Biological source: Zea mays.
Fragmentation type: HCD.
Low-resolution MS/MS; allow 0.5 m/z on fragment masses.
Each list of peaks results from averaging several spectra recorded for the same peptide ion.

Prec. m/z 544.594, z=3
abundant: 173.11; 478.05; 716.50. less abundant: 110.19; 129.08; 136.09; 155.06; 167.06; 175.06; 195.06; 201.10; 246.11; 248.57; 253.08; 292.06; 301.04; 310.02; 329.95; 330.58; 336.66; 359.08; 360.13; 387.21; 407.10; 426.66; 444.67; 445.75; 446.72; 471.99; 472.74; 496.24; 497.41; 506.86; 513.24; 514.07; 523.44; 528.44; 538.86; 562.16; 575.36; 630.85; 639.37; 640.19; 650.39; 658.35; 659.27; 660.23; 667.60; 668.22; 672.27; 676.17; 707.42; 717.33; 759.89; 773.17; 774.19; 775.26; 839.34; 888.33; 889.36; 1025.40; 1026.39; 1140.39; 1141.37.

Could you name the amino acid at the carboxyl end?
Arginine, R.

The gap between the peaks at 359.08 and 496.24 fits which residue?
A difference of 137.16 is observed; it matches histidine (H), residue mass 137.06.

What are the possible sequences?
ISPGHDHNDYHIAR
Conf.: firm

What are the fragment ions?
136.09: imm(Y)
173.11: a2+
175.06: y1+
201.10: b2+
246.11: y2+
359.08: y3+
444.67: y7++
478.05: y12+++ or b9-H2O++
496.24: y4+
513.24: y8++
639.37: y10++
659.27: y5+
660.23: y5+ isotope
668.22: y11++
716.50: y12++
759.89: y13++
774.19: y6+
775.26: y6+ isotope
888.33: y7+
889.36: y7+ isotope
1025.40: y8+
1026.39: y8+ isotope
1140.39: y9+

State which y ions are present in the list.
y1, y2, y3, y4, y5, y6, y7, y8, y9, y10, y11, y12 and y13.

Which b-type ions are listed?
b2.

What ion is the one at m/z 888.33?
The ion y7+ gives the peak at m/z 888.33; it corresponds to the last 7 residues (NDYHIAR), charge 1+.